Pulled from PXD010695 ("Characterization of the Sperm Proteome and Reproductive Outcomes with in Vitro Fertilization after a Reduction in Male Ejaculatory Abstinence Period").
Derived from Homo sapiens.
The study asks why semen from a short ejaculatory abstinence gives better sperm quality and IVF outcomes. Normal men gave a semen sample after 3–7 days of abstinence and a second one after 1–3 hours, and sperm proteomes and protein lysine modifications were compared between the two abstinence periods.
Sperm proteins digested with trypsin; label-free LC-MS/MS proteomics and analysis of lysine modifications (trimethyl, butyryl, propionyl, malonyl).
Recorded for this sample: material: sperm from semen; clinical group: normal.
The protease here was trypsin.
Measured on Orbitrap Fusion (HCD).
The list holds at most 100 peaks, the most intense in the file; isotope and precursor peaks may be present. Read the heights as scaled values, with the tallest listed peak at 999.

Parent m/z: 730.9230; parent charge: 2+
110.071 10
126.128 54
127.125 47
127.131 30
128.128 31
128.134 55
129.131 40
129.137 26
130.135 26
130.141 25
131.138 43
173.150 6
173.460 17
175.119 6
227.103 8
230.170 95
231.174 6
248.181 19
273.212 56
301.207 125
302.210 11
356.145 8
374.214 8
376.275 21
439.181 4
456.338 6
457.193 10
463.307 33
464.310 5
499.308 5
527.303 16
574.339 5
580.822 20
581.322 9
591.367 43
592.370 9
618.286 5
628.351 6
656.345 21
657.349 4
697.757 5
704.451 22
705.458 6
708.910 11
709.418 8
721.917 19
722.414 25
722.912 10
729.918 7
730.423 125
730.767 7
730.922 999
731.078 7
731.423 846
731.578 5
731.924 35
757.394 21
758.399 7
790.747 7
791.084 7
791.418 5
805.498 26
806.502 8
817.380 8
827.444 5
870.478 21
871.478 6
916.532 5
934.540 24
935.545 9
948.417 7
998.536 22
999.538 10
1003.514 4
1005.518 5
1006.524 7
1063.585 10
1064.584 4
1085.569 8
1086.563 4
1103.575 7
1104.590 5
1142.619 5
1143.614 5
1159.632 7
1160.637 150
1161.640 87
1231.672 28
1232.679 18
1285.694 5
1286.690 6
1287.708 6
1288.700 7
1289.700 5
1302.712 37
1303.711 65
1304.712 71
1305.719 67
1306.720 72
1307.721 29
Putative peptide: (+229.16)-APEETIQSK(+229.16) (confident, 99%)
Molecular formula: C58[13C]8H111N13[15N]2O21
Calculated mass: 1459.8288 Da
Explained intensity: 81%
Bond coverage: 8 of 8
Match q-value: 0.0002
Source protein: Thioredoxin domain-containing protein 2 (TXNDC2, Q86VQ3)
Species: Homo sapiens
Neutral mass: 1459.831 Da
Residues whose order the peaks leave open: none
Ion assignments:
  126.128 reporter ion
  127.125 reporter ion
  127.131 reporter ion
  128.128 reporter ion
  128.134 reporter ion
  129.131 reporter ion
  129.137 reporter ion
  130.135 reporter ion
  130.141 reporter ion
  131.138 reporter ion
  227.103 internal-PE
  230.170 tag ion
  231.174 tag ion M+1
  273.212 a1
  301.207 b1
  302.210 b1 M+1
  356.145 internal-PEE
  376.275 y1
  457.193 internal-PEET
  463.307 y2
  464.310 y2 M+1
  499.308 a3
  527.303 b3
  574.339 y3-NH3
  580.822 y8++
  581.322 y8++ M+1
  591.367 y3
  592.370 y3 M+1
  628.351 a4
  656.345 b4
  657.349 b4 M+1
  704.451 y4
  705.458 y4 M+1
  721.917 precursor-H2O++
  722.414 precursor-NH3++
  722.912 precursor-NH3++ M+1
  730.922 precursor++
  731.423 precursor++ M+1
  731.924 precursor++ M+2
  757.394 b5
  758.399 b5 M+1
  805.498 y5
  806.502 y5 M+1
  870.478 b6
  871.478 b6 M+1
  916.532 y6-H2O
  934.540 y6
  935.545 y6 M+1
  998.536 b7
  999.538 b7 M+1
  1063.585 y7
  1064.584 y7 M+1
  1085.569 b8
  1142.619 y8-H2O
  1143.614 y8-NH3
  1160.637 y8
  1161.640 y8 M+1